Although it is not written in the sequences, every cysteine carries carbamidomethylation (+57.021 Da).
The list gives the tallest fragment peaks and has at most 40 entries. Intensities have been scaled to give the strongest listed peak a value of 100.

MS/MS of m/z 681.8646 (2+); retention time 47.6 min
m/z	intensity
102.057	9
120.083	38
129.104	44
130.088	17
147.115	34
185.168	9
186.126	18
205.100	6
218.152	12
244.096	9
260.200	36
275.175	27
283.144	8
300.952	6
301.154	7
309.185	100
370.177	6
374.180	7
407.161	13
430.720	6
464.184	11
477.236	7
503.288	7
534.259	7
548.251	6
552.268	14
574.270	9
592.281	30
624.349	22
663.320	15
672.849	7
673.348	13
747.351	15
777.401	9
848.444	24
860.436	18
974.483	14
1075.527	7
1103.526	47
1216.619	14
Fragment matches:
147.115,y1+ +K
260.200,y2+ +L
503.288,y4+ +NE
624.349,y10++
548.251,b4+
747.351,b6+ +QA
374.180,b6++
860.436,b7+ +L
430.720,b7++
974.483,b8+ +N
1103.526,b9+ +E
552.268,b9++
1216.619,b10+ +L
129.104,y1-H2O+
130.088,y1-NH3+
1075.527,a9+
673.348,p-NH3++
244.096,int NE
102.057,imm(E)
120.083,imm(F)
Best hit: DRFEQALNELK
Match confidence: almost certain
Competing matches: n/a
PTMs: none
Elemental formula: C59H95N17O20
Monoisotopic mass: 1361.6939 Da
Precursor error: +15.2 ppm
Intensity explained: 53%
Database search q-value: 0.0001

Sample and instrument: Sample details: material: bacterial cells; medium: meat simulation medium; time: exponential growth phase. Protease for the digest: trypsin. Precursors were fragmented using HCD; instrument: Q Exactive HF-X.